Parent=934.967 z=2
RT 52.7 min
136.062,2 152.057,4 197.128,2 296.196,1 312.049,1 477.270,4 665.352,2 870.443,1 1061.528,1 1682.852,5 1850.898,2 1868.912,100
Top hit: ADREVTFLEASRFAQE (prob. 60%)
Interpreted peaks:
1061.528  b(9)
1682.852  y(14)
1868.912  p

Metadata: Sample origin: Homo sapiens. Conditions of this sample: strain: C1R.B*35:01; material: B-lymphoblastoid cells; genotype: transfected with HLA-B*35:01; treatment: uninfected; extract: HLA class I peptides immunopurified with W6/32 antibody; fraction: pool 3. Data were acquired on peptides that had not been treated with a protease. MS instrument: Q Exactive.